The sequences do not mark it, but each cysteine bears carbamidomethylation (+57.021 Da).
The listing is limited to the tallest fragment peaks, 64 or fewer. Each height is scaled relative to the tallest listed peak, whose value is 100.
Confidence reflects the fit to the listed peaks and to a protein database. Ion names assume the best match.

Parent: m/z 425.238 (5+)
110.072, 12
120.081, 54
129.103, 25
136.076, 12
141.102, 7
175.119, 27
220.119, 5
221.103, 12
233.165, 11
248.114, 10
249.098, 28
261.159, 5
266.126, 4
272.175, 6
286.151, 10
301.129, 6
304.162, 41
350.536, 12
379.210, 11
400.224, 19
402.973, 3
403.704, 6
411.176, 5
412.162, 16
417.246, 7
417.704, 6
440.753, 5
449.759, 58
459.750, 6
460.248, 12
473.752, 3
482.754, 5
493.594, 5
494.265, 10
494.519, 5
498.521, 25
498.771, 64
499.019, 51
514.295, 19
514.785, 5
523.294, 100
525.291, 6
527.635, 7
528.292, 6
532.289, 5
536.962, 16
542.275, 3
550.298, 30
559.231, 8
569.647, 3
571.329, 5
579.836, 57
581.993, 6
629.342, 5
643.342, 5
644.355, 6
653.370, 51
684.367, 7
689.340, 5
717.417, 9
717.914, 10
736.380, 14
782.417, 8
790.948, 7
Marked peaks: 175.119 (y_1 +R), 304.162 (y_2 +E), 417.246 (y_3 +L), 514.295 (y_4 +P), 643.342 (y_5 +E), 400.224 (y_6++ +R), 449.759 (y_7++ +V), 523.294 (y_8++ +F), 579.836 (y_9++ +L), 653.370 (y_10++ +F), 717.417 (y_11++ +K), 790.948 (y_12++ +F), 527.635 (y_12+++), 581.993 (y_13+++ +Y), 379.210 (b_3 +LQH), 542.275 (b_4 +Y), 689.340 (b_5 +F), 482.754 (b_7++ +KF), 536.962 (b_12+++), 286.151 (y_2-H2O), 782.417 (y_6-NH3), 440.753 (y_7-H2O++), 514.785 (y_8-NH3++), 473.752 (b_7-H2O++), 233.165 (int(FL-CO)), 261.159 (int(FL)), 266.126 (int(QH)), 301.129 (int(HY)), 532.289 (int(FVRE)), 110.072 (immonium H), 120.081 (immonium F), 136.076 (immonium Y), 717.914 (y_11++ 13C)
Match: LQHYFKFLFVREPLER
P(correct): 0.99
Molecular formula: C103H152N26O23
Theoretical neutral mass: 2121.1524 Da
Cleavages seen: 13 of 15
Taxon: Homo sapiens

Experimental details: Sample organism: Homo sapiens. Digestion protease: trypsin. The experiment used HCD for fragmentation.